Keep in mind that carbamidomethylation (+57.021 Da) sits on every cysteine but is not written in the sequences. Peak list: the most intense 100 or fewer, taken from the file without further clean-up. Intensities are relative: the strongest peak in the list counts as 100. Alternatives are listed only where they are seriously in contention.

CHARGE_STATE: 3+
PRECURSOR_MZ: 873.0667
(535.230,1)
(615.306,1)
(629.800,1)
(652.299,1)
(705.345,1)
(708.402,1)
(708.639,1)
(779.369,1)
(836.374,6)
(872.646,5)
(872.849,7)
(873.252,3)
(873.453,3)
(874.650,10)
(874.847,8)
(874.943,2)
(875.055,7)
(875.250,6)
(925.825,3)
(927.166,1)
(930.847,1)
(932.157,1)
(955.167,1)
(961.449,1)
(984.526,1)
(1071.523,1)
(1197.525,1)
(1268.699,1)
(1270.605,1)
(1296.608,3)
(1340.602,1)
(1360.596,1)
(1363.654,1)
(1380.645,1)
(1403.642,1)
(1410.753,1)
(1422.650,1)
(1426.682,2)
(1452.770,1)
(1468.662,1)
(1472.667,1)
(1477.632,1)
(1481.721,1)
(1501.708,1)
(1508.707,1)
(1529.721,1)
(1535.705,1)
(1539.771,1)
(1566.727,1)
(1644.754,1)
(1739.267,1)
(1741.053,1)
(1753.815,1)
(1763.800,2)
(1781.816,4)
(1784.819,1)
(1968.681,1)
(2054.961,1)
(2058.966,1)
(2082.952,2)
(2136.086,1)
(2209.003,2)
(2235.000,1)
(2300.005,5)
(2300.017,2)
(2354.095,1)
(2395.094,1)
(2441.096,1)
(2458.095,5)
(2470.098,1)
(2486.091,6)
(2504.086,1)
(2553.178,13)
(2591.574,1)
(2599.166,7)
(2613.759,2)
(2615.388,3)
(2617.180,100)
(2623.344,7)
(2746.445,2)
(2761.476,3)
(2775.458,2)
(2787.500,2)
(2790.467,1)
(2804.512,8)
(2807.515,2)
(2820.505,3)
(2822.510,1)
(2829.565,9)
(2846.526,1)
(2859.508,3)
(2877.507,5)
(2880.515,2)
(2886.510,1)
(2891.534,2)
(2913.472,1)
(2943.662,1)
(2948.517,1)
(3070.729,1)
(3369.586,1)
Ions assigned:
535.230  y4+
836.374  y7+ +PGF
1197.525  y10+ +HSH
1360.596  y11+ +Y
1071.523  b10+
779.369  b13++ +WYH
1644.754  b14+ +S
1781.816  b15+ +H
2082.952  b18+ +PGF
2300.017  b20+ +GC
2486.091  b21+ +W
652.299  b6-NH3+
1403.642  b12-NH3+
1763.800  b15-H2O+
1753.815  a15+
2054.961  a18+
2458.095  a21+
2617.180  precursor+
Potential peptides:
1) QTGRPEM[+15.9949]VVGWYHSHPGFGCWL (85%)
Explained intensity: 42%
Backbone bonds with an ion: 9 of 21
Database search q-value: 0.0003
Protein match: 26S proteasome non-ATPase regulatory subunit 14 (Psmd14, O35593)
Residues: 101-122
Measured neutral mass: 2616.178 Da
Cleavage: one end was not made by the enzyme

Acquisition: This sample is of Mus musculus origin. Recorded for this sample: treatment: proximity-dependent biotinylation of Lima1 interactors; extract: anti-biotin antibody enrichment of biotinylated peptides. The peptides result from digestion with trypsin. The instrument was timsTOF Pro. Peaks come from MaxQuant's processed lists, in which most multiply charged fragments are given as 1+.